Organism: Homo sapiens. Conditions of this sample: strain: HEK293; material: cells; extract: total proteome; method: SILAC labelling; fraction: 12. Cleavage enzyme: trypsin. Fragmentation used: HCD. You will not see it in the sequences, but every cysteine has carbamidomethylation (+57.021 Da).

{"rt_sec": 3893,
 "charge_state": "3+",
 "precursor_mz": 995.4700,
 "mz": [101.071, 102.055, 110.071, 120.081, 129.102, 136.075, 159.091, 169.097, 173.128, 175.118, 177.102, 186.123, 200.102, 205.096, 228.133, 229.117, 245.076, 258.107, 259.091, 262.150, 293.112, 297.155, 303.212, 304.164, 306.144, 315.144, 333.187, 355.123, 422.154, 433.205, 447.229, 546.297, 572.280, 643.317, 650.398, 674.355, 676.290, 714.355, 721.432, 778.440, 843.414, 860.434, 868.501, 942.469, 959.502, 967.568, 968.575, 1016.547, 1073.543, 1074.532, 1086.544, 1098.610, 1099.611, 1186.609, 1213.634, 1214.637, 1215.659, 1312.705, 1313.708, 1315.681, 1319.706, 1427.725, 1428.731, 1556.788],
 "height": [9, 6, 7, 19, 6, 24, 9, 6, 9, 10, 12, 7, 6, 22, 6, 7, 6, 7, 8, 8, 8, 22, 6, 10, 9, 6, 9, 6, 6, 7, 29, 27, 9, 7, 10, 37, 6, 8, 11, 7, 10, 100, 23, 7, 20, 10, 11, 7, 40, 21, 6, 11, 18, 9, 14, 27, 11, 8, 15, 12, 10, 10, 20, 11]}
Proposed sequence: GFTPAQFQ[Deamidated]AALDEYEELNVWQVNASR 50%; else GFTPAQ[Deamidated]FQAALDEYEELNVWQVNASR 45%
Protein: DNA replication licensing factor MCM7 (MCM7, P33993)
Protein positions: 688-713
Organism: Homo sapiens
Annotated peaks for the leading candidate:
imm Q	101.071
imm E	102.055
imm F	120.081
imm Y	136.075
imm W	159.091
int(PA)	169.097
y1	175.118
a2	177.102
int(AQ)	200.102
b2	205.096
int(LN)	228.133
int(LD)	229.117
int(DE)	245.076
int(EE)	259.091
y2	262.150
int(EY)	293.112
int(PAQ)	297.155
b3	306.144
int(WQ)	315.144
y3	333.187
int(EYE)	422.154
y4	447.229
y5	546.297
y6	674.355
y7-NH3	843.414
y7	860.434
y8-NH3	942.469
y8	959.502
y9	1073.543
y11	1315.681
Probable co-eluting peptide: FGVEQDVDMVFASFIRK, 2+, precursor 994.50. Ions: y2 303.212, b3 304.164, b4 433.205, y5 650.398, b6 676.290, y6 721.432, y7 868.501, y8 967.568, y9 1098.610, y10 1213.634, y11 1312.705, y12 1427.725